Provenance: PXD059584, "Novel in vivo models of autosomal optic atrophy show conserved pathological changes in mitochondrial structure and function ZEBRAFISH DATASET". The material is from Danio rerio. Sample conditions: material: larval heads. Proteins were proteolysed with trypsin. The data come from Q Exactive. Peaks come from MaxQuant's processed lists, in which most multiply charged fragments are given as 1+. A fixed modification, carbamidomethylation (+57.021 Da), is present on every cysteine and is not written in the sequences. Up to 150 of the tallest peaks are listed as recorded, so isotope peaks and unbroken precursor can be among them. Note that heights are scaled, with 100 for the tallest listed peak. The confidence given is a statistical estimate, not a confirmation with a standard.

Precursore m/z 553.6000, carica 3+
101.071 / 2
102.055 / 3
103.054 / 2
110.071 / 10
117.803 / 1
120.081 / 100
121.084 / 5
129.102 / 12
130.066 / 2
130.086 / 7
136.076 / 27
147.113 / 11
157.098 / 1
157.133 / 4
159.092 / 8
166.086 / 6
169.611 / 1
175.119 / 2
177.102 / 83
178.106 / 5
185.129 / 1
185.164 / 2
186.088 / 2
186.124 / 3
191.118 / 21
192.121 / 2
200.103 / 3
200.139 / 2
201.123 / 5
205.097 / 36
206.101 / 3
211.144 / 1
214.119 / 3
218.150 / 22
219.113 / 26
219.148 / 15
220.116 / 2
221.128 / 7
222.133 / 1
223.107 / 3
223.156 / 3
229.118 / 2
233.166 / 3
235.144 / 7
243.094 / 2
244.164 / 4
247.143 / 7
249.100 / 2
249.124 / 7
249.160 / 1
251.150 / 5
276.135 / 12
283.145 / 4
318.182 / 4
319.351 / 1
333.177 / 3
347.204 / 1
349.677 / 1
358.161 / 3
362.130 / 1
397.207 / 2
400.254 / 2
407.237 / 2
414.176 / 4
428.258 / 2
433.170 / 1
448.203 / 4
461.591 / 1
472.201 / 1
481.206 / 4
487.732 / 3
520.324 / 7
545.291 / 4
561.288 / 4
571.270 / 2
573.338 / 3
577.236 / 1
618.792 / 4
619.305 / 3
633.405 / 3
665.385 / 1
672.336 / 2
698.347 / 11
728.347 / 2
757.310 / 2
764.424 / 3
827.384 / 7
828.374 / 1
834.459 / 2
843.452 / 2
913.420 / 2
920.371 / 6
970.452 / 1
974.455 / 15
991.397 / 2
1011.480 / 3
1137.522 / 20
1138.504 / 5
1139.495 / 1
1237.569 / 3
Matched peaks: 102.055 [immonium E], 110.071 [immonium H], 120.081 [immonium F], 121.084 [immonium F 13C], 129.102 [y1-18], 130.086 [y1-17], 136.076 [immonium Y], 147.113 [y1], 177.102 [a2], 178.106 [a2 13C], 191.118 [internal-FA-28], 192.121 [internal-FA-28 13C], 200.139 [y2-18], 201.123 [y2-17], 205.097 [b2], 206.101 [b2 13C], 218.150 [y2], 219.113 [internal-FA], 219.148 [internal-FV-28], 220.116 [internal-FA 13C], 223.156 [internal-HI-28], 229.118 [internal-ID], 247.143 [internal-FV], 251.150 [internal-HI], 276.135 [b3], 318.182 [internal-AFV], 333.177 [y3], 349.677 [y6^2], 414.176 [internal-FEH], 448.203 [y4], 481.206 [internal-HIDD], 487.732 [y8^2], 561.288 [y5], 577.236 [internal-YFEH], 618.792 [y10^2], 698.347 [y6], 827.384 [y7], 974.455 [y8], 1137.522 [y9]
Possible sequences:
1. GFAFVYFEHIDDAK	0.99
Modifications: none; Calculated monoisotopic mass: 1657.7777 Da; Precursor mass error: +0.3 ppm; Matched intensity: 75%; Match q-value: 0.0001; Source protein: Transformer-2 protein homolog alpha (tra2a, Q7T2A0); Measured neutral mass: 1657.778 Da